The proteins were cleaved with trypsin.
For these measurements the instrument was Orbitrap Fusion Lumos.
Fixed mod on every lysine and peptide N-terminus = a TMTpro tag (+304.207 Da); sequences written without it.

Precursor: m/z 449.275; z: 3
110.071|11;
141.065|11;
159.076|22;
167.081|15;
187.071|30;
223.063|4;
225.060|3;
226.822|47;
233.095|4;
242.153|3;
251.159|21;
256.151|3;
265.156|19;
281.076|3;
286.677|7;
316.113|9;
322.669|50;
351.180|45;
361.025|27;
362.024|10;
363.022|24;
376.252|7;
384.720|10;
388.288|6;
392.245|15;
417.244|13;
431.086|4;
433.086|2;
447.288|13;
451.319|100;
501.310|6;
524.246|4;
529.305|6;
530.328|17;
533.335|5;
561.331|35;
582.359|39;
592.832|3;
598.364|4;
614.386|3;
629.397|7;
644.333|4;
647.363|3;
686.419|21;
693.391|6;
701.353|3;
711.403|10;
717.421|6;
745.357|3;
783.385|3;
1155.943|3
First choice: AANVGVIIER, 99%
Theoretical neutral mass: 1344.8050 Da
Intensity explained: 17%
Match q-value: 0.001
Observed mass: 1344.803 Da
Order not fixed by the main ion series: I8-R10
Interpreted peaks: b3 at 561.33, y6 at 686.42, y4 at 530.33, y3 at 417.24, b2 at 447.29, y5 at 629.40, b1 at 376.25, b5 at 717.42, a3 at 533.34